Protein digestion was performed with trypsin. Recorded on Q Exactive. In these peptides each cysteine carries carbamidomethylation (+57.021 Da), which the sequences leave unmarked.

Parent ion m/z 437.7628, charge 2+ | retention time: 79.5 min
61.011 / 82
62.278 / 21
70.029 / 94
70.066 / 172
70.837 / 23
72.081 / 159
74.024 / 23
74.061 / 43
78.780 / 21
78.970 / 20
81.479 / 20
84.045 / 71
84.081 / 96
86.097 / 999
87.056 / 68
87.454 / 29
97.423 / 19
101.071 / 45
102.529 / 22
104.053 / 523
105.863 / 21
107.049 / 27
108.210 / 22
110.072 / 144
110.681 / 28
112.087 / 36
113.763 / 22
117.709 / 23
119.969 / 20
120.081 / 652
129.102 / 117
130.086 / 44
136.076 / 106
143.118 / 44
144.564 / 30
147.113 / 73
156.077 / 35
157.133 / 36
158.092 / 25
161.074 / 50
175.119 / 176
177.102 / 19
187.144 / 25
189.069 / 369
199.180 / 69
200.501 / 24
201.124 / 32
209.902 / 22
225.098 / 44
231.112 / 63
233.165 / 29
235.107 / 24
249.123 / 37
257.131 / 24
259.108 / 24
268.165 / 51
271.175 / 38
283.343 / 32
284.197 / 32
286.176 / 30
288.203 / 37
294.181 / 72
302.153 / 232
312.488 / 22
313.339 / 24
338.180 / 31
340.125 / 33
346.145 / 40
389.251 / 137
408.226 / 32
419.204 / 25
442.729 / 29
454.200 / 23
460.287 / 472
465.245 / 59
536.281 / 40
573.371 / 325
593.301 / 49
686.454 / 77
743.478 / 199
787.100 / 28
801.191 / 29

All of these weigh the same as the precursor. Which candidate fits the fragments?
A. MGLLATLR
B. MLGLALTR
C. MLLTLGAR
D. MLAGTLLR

A.

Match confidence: 99%
Peaks accounted for: {"86.097": "immonium L/I", "104.053": "immonium M", "460.287": "y4+", "189.069": "b2+", "573.371": "y5+", "302.153": "b3+", "743.478": "y7+", "175.119": "y1+", "389.251": "y3+", "686.454": "y6+", "268.165": "internal LAT-H2O", "161.074": "a2+", "74.061": "immonium T", "271.175": "y2-NH3+", "288.203": "y2+", "112.087": "immonium R-NH3", "284.197": "internal GLL", "286.176": "internal LAT", "158.092": "y1-NH3+"}